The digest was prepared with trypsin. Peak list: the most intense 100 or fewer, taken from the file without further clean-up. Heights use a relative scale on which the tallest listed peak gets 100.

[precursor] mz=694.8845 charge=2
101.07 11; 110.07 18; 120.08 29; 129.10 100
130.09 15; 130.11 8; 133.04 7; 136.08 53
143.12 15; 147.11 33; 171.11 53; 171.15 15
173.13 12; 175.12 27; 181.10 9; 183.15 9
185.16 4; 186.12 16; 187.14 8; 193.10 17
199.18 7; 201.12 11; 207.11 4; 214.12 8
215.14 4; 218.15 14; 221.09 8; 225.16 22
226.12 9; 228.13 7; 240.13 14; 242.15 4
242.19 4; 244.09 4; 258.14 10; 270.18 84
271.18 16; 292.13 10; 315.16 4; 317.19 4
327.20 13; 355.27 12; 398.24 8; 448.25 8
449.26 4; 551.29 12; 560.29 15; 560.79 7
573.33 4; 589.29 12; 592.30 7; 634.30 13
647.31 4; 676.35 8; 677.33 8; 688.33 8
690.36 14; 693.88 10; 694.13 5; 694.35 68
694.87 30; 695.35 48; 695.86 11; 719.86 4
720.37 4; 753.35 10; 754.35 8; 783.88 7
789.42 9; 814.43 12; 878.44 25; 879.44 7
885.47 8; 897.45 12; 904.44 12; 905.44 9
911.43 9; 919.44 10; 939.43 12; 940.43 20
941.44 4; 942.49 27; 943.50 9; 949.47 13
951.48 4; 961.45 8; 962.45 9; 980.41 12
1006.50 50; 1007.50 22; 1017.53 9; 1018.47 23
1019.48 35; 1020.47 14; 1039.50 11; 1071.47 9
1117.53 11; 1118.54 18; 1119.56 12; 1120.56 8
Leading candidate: VGIIGAGTM(ox)GQGIAK - secure
PTMs: oxidation on M9
Formula: C59H105N17O19S
Error: +3.7 ppm
Share of listed intensity explained: 33%
Order not fixed by the main ion series: V1-I3, G7-T8, G10-I13
What each peak is:
ion	m/z
a2	129.10
b3	270.18
y11	1006.50
y1	147.11
y11-CH4SO	942.49
y9	878.44
y11 M+1	1007.50
b3 M+1	271.18
y12^2	560.29
y1-NH3	130.09
y2	218.15
y10	949.47
y12	1119.56
y12-H2O^2	551.29
Imm-Q	101.07
y2-NH3	201.12
y11-CH4SO M+1	943.50
y12 M+1	1120.56
a2 M+1	130.11
y12^2 M+1	560.79
y6	573.33
y7	720.37
int. IGA	242.15
a3	242.19
Likely co-fragmented peptide: VAVVGGGNVAMDAAR (2+, m/z 693.86): b2 171.11, y1 175.12, y3 317.19, y10 961.45, y11 1018.47, y12 1117.53